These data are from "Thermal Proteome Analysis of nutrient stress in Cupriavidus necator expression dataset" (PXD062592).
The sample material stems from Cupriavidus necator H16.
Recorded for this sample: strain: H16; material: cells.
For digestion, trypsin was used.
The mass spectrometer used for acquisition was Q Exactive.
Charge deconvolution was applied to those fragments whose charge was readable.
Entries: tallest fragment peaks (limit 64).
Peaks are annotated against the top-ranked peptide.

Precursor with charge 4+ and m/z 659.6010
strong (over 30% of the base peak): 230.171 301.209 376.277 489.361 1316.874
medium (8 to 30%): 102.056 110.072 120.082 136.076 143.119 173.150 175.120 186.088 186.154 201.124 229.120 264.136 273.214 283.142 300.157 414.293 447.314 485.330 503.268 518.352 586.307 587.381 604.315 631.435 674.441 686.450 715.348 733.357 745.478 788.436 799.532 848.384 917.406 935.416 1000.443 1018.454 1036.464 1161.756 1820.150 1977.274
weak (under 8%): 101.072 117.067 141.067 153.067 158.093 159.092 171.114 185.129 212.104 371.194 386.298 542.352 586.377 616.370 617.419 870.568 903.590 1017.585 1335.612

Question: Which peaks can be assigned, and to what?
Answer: 376.277 y1+; 489.361 y2+; 617.419 y3+; 674.441 y4+; 745.478 y5+; 1017.585 y8+; 503.268 b3+; 604.315 b4+; 733.357 b5+; 848.384 b6+; 935.416 b7+; 1036.464 b8+; 1335.612 b11+; 586.307 b4-H2O+; 715.348 b5-H2O+; 917.406 b7-H2O+; 1018.454 b8-H2O+; 300.157 int IAD; 371.194 int ADIA; 101.072 immonium Q; 102.056 immonium E; 230.171 tag ion

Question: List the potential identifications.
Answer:
#1 [+229.1629]-SGETEDSTIADIAVGTNAGQIK[+229.1629] (prob. 99%)

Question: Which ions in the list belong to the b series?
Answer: b3, b4, b5, b6, b7, b8 and b11.